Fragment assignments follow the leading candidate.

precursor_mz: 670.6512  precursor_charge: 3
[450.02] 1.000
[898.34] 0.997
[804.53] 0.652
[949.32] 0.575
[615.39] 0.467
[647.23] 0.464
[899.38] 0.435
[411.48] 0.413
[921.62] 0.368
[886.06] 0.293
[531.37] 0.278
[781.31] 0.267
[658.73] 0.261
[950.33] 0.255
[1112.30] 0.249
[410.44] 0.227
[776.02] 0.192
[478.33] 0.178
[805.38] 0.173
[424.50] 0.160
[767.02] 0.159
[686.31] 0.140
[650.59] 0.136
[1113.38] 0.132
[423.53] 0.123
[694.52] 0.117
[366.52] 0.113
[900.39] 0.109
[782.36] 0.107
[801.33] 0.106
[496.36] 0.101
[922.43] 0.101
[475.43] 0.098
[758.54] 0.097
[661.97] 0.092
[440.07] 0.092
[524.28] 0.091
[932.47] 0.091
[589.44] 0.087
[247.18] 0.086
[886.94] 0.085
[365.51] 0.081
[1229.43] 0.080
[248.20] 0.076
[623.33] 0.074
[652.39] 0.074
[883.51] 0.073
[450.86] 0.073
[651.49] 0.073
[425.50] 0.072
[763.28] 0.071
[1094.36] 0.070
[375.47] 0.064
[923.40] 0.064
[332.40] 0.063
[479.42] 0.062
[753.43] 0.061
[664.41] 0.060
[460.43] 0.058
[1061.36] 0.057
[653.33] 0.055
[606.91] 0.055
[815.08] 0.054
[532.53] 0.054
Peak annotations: 440.07: b9++, 450.02: y8++, 475.43: b10++, 478.33: y4, 479.42: y4 isotope, 531.37: y9++, 615.39: y5 or y11++, 623.33: b6, 647.23: y18+++, 650.59: y12++, 686.31: y6, 694.52: y13++, 763.28: b8-H2O, 767.02: b15++ or y14-H2O++, 776.02: y14++, 781.31: b8, 782.36: b8 isotope, 801.33: y7, 804.53: y15++, 886.06: y16++, 898.34: y8, 899.38: y8 isotope, 921.62: y17++, 932.47: b18++, 949.32: b10, 950.33: b10 isotope, 1061.36: y9, 1094.36: b11-H2O, 1112.30: b11, 1113.38: b11 isotope, 1229.43: y11
Rank 1: APAYGYSAPAYPDAHPAYK (0.99)
Error: -0.1 ppm; Bond coverage: 15 of 18; Organism: Bemisia tabaci

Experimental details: This sample is of Bemisia tabaci origin. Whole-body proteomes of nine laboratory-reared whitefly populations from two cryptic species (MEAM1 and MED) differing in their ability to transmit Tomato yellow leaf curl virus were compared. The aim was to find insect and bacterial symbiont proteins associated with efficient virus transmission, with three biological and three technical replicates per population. The sample: material: whole adult insects; medium: cotton seedlings. The proteins underwent trypsin digestion. Spectrometer: LTQ Orbitrap Velos. Fragment m/z values are accurate only to about 0.5.